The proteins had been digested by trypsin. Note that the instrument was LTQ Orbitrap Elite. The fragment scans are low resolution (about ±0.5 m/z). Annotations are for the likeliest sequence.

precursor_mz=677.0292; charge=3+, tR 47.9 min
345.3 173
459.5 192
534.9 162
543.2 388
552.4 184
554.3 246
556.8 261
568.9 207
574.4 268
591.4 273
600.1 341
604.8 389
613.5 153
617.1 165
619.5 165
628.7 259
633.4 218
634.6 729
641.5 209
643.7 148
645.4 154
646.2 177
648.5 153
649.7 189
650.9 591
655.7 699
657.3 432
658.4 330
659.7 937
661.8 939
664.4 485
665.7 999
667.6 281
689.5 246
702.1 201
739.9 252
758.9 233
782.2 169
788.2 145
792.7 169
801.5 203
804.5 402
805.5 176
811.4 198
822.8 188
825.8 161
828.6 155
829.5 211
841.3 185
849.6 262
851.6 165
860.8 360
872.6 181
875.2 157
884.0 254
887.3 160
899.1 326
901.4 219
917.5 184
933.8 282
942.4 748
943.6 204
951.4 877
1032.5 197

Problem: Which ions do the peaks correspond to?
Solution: y4 = 552.4, y5 = 689.5, y5^2 = 345.3, y6 = 804.5, y7 = 917.5, y8 = 1032.5, y10^2 = 617.1, y11^2 = 645.4, y12^2 = 702.1, y14^2 = 822.8, y15^2 = 887.3, y17^2 = 951.4, y17^3 = 634.6, b11^2 = 556.8, b12^2 = 613.5, b16^2 = 860.8, b17^2 = 942.4, y6 M+1 = 805.5

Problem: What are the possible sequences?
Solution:
1. KGAEKLLGSLDIDHNQYK (confidence 99%)

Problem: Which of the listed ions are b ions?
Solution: b11, b12, b16 and b17.

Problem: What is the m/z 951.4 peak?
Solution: Peak m/z 951.4 -> y17^2: the last 17 residues (GAEKLLGSLDIDHNQYK), charge 2+.